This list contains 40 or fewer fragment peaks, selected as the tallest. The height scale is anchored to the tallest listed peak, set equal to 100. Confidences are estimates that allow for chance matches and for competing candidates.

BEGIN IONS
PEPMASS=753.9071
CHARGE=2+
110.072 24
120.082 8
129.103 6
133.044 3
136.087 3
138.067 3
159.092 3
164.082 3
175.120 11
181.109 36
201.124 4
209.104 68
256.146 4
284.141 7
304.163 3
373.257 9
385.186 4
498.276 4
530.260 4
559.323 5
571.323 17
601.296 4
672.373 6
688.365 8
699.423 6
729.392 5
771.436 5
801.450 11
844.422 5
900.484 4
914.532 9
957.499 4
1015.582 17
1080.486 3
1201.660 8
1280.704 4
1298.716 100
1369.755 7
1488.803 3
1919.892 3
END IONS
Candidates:
* HAPWTLIEADVVR (secure)
PTMs: none | Molecular formula: C69H107N19O19 | Theoretical neutral mass: 1505.7991 Da | Mass error: +0.4 ppm | Bond coverage: 10 of 12 | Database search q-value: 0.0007 | Protein match: Cysteine protease YraA (yraA1, A0ABY3YVX8) | Organism: Streptomyces rimosus | Observed mass: 1505.800 Da | Termini: one end was not made by the enzyme | Stretches of unproven order: A9-D10
Identified fragments:
1298.716,y11
209.104,b2
181.109,a2
110.072,immonium H
1015.582,y9
175.120,y1
801.450,y7
914.532,y8
373.257,y3
688.365,y6
1201.660,y10
284.141,internal PW
1369.755,y12
559.323,y5
256.146,internal PW-CO
1280.704,y11-H2O
385.186,internal PWT
498.276,internal PWTL
159.092,immonium W

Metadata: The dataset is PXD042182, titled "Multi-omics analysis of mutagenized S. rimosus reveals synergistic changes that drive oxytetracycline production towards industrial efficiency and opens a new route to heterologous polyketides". The sample analysed here came from Streptomyces rimosus subsp. rimosus. Sample details: material: cells. The enzyme used for digestion was trypsin. Acquired on Q Exactive HF. Peaks come from MaxQuant's processed lists, in which most multiply charged fragments are given as 1+.